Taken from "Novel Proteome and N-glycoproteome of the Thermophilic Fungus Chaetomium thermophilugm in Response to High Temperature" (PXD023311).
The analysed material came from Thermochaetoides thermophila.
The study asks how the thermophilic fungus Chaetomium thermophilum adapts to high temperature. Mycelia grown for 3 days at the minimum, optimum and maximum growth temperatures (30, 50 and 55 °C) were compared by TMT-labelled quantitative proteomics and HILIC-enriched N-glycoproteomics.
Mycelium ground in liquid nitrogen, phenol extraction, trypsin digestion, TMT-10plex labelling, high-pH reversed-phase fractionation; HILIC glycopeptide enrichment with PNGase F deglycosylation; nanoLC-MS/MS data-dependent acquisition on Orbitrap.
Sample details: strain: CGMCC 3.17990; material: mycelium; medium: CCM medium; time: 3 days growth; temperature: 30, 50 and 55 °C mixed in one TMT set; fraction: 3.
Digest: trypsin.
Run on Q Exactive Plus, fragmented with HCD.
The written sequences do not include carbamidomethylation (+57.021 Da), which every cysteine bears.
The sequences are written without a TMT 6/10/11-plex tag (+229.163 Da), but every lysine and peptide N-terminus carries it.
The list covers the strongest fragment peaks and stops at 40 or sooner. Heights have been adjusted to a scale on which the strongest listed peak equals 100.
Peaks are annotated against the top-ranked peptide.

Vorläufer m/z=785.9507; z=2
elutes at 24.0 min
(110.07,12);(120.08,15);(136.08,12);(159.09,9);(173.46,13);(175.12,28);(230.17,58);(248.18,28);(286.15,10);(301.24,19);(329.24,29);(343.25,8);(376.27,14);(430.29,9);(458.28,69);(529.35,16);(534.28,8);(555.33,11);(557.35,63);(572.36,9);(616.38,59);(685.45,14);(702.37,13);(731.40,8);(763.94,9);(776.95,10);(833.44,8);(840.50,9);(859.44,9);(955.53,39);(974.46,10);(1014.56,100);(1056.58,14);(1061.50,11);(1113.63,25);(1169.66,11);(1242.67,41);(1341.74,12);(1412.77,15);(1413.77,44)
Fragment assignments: 175.12 y1, 616.38 y5, 731.40 y6, 1014.56 y9, 1113.63 y10, 1242.67 y11, 329.24 b1, 458.28 b2, 557.35 b3, 840.50 b6, 955.53 b7, 1056.58 b8, 1169.66 b9, 286.15 y2-17, 301.24 a1, 430.29 a2, 529.35 a3, 776.95 prec-18^2+, 230.17 whole tag
First choice: VEVPSVDTIVQR
Probability correct: 99%
Alternative assignments: nothing close
PTMs: only the fixed ones
Chemical formula: C66[13C]4H120N17[15N]O22
Mass error: -3.9 ppm
Intensity explained: 68%
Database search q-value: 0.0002
Protein match: Putative transcription initiation factor (CTHT_0041450, G0SA94)
Precursor neutral mass: 1569.887 Da